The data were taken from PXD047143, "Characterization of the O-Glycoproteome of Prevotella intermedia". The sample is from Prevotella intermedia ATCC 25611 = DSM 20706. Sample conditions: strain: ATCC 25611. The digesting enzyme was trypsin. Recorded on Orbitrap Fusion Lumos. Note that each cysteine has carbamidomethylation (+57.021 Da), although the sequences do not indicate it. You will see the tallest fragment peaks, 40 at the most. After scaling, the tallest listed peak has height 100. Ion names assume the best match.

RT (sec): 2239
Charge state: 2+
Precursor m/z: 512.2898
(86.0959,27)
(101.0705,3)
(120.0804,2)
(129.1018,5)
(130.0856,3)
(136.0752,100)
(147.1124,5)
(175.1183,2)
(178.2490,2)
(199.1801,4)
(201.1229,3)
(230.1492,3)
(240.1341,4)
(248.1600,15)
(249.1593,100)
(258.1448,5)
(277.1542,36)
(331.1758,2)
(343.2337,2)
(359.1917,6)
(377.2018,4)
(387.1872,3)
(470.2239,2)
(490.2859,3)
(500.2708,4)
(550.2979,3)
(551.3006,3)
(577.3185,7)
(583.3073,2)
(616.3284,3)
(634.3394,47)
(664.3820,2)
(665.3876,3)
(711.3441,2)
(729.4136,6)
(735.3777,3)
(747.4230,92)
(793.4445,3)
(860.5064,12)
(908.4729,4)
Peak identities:
- y1 +K, 147.1124
- y2 +T, 248.1600
- y3 +E, 377.2018
- y4 +L, 490.2859
- y5 +S, 577.3185
- y6 +G, 634.3394
- y7 +L, 747.4230
- y8 +L, 860.5064
- b2 +YL, 277.1542
- y1-18, 129.1018
- y1-17, 130.0856
- y2-18, 230.1492
- y3-18, 359.1917
- y6-18, 616.3284
- y7-18, 729.4136
- a2, 249.1593
- internal SL, 201.1229
- internal LGS-18, 240.1341
- internal LGS, 258.1448
- internal GSLE, 387.1872
- L/I immonium, 86.0959
- Y immonium, 136.0752
Suggested sequence: YLLGSLETK
Conf.: high, 99%
Modified residues: none; Elemental formula: C47H78N10O15; Error: +0.2 ppm; Share of listed intensity explained: 91%; Backbone bonds with an ion: 8 of 8; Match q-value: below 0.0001; Observed mass: 1022.565 Da